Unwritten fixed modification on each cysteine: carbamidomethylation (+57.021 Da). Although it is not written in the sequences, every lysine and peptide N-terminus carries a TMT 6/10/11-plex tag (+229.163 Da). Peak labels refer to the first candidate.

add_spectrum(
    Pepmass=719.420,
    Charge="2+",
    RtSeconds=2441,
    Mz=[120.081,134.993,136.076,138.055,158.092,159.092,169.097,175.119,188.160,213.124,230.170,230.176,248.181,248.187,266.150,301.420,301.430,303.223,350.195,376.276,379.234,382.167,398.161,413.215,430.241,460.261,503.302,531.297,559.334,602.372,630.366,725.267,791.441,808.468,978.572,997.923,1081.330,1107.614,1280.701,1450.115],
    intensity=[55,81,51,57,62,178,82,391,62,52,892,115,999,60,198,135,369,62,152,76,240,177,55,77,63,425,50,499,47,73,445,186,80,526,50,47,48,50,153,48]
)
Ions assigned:
- y1 +R, 175.119
- y4 +PAS, 430.241
- y8, 808.468
- y10 +AV, 978.572
- y11 +E, 1107.614
- b2 +TE, 460.261
- b3 +A, 531.297
- b4 +V, 630.366
- y1-NH3, 158.092
- y4-NH3, 413.215
- y8-NH3, 791.441
- a1, 303.223
- a3, 503.302
- a4, 602.372
- int(PPA), 266.150
- int(PPAL), 379.234
- whole tag, 230.170
Proposed peptides:
- TEAVPPALPASR (confidence 99%)
Calculated monoisotopic mass: 1436.8190 Da
Neutral mass: 1436.825 Da
Order not shown by the fragments: P5-L8, P9-S11

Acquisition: In terms of species, the sample is from Mus musculus. The sample: run type: fraction series; material: hippocampus; time: 12 months of age; extract: RIPA-insoluble fraction (8 M urea, 2% SDS); tmt mix: wild type and N40K transgenic; fraction: 35. Peptides were generated by digestion with trypsin. Run on Q Exactive HF, fragmented with HCD.